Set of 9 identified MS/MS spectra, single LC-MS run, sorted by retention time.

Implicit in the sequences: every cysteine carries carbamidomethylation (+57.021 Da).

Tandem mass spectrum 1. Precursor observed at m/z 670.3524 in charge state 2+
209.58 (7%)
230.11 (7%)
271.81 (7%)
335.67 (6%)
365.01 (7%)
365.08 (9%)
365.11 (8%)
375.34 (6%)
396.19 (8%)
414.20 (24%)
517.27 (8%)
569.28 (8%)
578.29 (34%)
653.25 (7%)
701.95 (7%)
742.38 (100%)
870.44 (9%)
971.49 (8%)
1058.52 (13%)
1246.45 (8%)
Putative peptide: LAPSTQPGAPASSR
Certainty: probable
Fragment matches: 230.11 [int. TQ], 414.20 [int. PSTQ], 517.27 [y5], 569.28 [y12-H2O++], 578.29 [y12++], 742.38 [y8], 870.44 [y9], 971.49 [y10], 1058.52 [y11]

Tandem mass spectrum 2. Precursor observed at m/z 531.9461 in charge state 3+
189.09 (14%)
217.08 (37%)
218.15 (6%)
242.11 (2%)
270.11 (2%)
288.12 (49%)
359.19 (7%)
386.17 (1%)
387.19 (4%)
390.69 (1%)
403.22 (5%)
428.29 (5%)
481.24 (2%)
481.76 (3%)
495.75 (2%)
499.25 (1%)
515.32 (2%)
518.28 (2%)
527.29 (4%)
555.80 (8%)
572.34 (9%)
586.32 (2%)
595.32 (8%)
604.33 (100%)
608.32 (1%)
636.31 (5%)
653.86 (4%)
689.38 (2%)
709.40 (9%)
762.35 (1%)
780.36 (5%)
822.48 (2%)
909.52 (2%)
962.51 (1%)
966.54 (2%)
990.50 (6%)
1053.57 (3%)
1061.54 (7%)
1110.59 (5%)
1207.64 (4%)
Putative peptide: SEAVPGSGSLHGSPLAK
Certainty: secure
Fragment matches: 189.09 [a2], 217.08 [b2], 218.15 [y2], 242.11 [int. PGS], 270.11 [b3-H2O], 288.12 [b3], 359.19 [a4], 386.17 [int. PGSGS], 387.19 [b4], 428.29 [y4], 499.25 [int. PGSGSL], 515.32 [y5], 518.28 [y11-H2O++], 527.29 [y11++], 555.80 [y12++], 572.34 [y6], 595.32 [y13-H2O++], 604.33 [y13++], 653.86 [y14++], 689.38 [y15++], 709.40 [y7], 822.48 [y8], 909.52 [y9], 966.54 [y10], 1053.57 [y11], 1110.59 [y12], 1207.64 [y13]

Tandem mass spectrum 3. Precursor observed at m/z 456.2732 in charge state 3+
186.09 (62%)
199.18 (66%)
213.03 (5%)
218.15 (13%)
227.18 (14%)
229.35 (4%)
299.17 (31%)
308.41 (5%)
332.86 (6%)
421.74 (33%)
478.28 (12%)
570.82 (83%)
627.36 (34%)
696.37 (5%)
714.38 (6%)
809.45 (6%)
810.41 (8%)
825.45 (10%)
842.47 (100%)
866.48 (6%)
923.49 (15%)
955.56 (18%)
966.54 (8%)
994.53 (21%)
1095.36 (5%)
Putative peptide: LLGQLPERELAK
Certainty: probable
Fragment matches: 186.09 [int. GQ], 199.18 [a2], 218.15 [y2], 227.18 [b2], 299.17 [int. LGQ], 421.74 [y7++], 478.28 [y8++], 570.82 [y10++], 627.36 [y11++], 696.37 [int. PERELA], 825.45 [y7-NH3], 842.47 [y7], 955.56 [y8]

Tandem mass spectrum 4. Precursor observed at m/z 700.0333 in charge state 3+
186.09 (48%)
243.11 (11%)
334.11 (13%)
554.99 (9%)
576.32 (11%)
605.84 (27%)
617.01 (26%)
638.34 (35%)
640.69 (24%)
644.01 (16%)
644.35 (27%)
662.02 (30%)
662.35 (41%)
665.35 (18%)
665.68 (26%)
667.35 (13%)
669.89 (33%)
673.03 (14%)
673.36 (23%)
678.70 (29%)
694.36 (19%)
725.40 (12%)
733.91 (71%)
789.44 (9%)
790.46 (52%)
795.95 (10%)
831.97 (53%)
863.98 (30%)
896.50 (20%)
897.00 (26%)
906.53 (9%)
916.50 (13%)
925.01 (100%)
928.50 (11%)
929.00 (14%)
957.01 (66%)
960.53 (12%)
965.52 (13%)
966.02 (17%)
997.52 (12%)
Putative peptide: NAGEM(ox)IQKYQILFNRTR
Certainty: probable
Fragment matches: 186.09 [b2], 243.11 [b3], 334.11 [int. GEM(ox)], 605.84 [y9++], 638.34 [y15+++], 662.02 [y16+++], 662.35 [y16+++ 13C], 669.89 [y10++], 678.70 [precursor-CH4SO+++], 694.36 [precursor-NH3+++], 725.40 [y11-NH3++], 733.91 [y11++], 789.44 [y6-NH3], 790.46 [y12++], 831.97 [y13-CH4SO++], 863.98 [y13++], 896.50 [y14-CH4SO++], 897.00 [y14-CH4SO++ 13C], 925.01 [y15-CH4SO++], 928.50 [y14++], 929.00 [y14++ 13C], 957.01 [y15++]

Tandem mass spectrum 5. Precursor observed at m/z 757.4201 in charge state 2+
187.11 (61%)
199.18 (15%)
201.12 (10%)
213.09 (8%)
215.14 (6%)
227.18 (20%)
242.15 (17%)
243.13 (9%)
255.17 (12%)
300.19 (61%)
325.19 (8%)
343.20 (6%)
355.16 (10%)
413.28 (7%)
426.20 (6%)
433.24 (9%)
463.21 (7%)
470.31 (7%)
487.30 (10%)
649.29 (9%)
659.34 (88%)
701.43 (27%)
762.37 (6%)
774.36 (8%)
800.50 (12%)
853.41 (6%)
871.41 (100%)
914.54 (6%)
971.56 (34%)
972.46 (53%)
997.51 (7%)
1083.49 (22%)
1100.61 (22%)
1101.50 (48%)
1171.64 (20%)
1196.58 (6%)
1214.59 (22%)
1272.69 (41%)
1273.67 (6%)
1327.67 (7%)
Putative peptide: LQTAEGNVTIGGVVR
Certainty: secure
Fragment matches: 242.15 [b2], 325.19 [b3-H2O], 343.20 [b3], 487.30 [y5], 701.43 [y7], 800.50 [y8], 914.54 [y9], 971.56 [y10], 1100.61 [y11], 1171.64 [y12], 1272.69 [y13]

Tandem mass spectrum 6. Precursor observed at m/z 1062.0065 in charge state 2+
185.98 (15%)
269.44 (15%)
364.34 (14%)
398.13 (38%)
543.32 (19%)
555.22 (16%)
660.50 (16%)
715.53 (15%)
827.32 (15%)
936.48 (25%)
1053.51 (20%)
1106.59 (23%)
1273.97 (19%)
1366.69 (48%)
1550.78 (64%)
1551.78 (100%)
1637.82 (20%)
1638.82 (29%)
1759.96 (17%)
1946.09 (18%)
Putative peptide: QNGDASPSPYGLTYEITGPR
Certainty: probable
Fragment matches: 398.13 [b4-NH3], 543.32 [y5], 555.22 [b6-H2O], 936.48 [y8], 1106.59 [y10], 1366.69 [y12], 1550.78 [y14], 1551.78 [y14 13C], 1637.82 [y15], 1638.82 [y15 13C]

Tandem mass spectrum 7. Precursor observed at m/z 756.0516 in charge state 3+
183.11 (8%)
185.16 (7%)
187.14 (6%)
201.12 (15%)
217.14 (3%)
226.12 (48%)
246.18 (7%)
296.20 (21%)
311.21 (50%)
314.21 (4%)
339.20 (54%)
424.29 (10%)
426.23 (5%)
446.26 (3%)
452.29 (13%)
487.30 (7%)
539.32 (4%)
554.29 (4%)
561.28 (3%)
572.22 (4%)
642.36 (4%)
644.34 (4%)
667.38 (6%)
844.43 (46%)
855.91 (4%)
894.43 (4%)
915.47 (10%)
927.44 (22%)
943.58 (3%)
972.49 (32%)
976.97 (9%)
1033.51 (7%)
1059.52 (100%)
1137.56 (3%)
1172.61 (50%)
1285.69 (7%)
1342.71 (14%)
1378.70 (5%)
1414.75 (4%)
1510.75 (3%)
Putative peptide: VTLVGSAEMLQDKWFDAEVK
Certainty: probable
Fragment matches: 183.11 [b2-H2O], 201.12 [b2], 246.18 [y2], 296.20 [b3-H2O], 314.21 [b3], 446.26 [y4], 452.29 [b5-H2O], 539.32 [b6-H2O], 561.28 [y5], 844.43 [b15-H2O++], 894.43 [y7], 927.44 [y16++], 976.97 [y17++], 1033.51 [y18++], 1137.56 [y9], 1378.70 [y11]

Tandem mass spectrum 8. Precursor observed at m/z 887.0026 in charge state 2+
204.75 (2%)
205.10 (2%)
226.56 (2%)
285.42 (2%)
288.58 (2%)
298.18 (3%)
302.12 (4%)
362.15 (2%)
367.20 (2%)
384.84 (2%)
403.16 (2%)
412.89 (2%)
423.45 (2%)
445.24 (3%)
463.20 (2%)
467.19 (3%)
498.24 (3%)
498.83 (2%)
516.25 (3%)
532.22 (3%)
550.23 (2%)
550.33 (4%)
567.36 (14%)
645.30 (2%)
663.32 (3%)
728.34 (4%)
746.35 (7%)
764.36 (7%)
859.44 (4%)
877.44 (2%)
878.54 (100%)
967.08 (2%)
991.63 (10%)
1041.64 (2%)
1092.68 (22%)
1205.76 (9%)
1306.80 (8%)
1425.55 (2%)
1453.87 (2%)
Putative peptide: STMFTLTIPTLPPVVR
Certainty: probable
Fragment matches: 302.12 [b3-H2O], 467.19 [b4], 550.23 [b5-H2O], 550.33 [y5-NH3], 567.36 [y5], 663.32 [b6-H2O], 764.36 [b7-H2O], 877.44 [b8-H2O], 878.54 [y8], 991.63 [y9], 1092.68 [y10], 1205.76 [y11], 1306.80 [y12], 1453.87 [y13]

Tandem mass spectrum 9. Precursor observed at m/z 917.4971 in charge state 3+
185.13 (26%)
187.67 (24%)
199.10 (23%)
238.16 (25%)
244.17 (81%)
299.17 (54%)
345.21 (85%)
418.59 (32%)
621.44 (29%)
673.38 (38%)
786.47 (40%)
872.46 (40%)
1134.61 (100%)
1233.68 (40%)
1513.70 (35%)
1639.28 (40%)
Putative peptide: ALNPSFLEGGLTGIFVGQYLQSITPK
Certainty: probable
Fragment matches: 185.13 [b2], 244.17 [y2], 299.17 [b3], 345.21 [y3], 673.38 [y6], 786.47 [y7], 872.46 [b8], 1134.61 [y10], 1233.68 [y11]

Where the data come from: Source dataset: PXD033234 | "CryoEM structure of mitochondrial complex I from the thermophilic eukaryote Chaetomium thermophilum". The sample was sourced from Thermochaetoides thermophila. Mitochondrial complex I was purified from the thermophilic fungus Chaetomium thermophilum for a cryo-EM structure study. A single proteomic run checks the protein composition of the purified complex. Purified complex I reduced with TCEP, alkylated with IAA, digested on S-Trap, C18 desalted; nanoLC on 50 cm C18 column, 45 min gradient, Orbitrap Fusion Lumos data-dependent HCD. Conditions of this sample: material: purified mitochondrial complex I. Proteins were digested with trypsin. MS2 spectra: HCD, acquired on Orbitrap Fusion Lumos.